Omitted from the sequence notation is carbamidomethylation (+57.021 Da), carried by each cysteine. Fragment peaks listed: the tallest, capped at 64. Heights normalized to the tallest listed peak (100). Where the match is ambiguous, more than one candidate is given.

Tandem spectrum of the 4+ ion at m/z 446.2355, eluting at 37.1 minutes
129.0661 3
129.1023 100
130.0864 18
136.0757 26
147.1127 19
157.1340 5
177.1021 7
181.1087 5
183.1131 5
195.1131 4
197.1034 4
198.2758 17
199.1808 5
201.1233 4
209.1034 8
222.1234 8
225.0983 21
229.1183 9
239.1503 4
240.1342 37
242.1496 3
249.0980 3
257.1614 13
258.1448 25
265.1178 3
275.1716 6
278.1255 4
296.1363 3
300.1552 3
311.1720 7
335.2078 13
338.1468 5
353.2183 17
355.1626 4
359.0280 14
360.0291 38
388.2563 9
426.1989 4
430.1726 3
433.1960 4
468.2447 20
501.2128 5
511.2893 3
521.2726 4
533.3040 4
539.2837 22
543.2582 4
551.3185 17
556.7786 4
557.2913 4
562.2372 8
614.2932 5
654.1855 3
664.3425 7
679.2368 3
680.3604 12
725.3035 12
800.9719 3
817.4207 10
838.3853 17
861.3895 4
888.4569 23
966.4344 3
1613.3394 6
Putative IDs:
- EKLDALSHAHEYLQK | 0.99
Modifications: none
Monoisotopic mass: 1780.9108 Da
Mass error: +1.2 ppm
Matched intensity: 60%
Cleavages seen: 10 of 14
Species: Schistosoma mansoni
Observed mass: 1780.913 Da
Peak identities:
- y_1-H2O, 129.10
- y_1-NH3, 130.09
- immonium Y, 136.08
- y_1, 147.11
- b_2-H2O, 240.13
- y_2-H2O, 257.16
- b_2, 258.14
- y_2, 275.17
- int(SHA-H2O), 278.13
- int(SHA), 296.14
- int(LDA), 300.16
- int(AHE), 338.15
- b_3-H2O, 353.22
- y_3, 388.26
- int(HEY), 430.17
- int(SHAH), 433.20
- b_4-H2O, 468.24
- int(AHEY), 501.21
- y_4-H2O, 533.30
- b_5-H2O, 539.28
- int(HEYL), 543.26
- y_4, 551.32
- y_9(2+), 556.78
- b_5, 557.29
- y_5, 680.36
- y_6, 817.42
- y_7, 888.46

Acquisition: The sample was sourced from Schistosoma mansoni. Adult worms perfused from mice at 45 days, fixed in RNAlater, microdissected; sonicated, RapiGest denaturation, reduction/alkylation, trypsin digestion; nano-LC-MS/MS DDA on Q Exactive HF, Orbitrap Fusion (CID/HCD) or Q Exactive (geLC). The sample: material: esophageal fragment; time: adult, 45 days after mouse infection. Proteolysis was carried out with trypsin.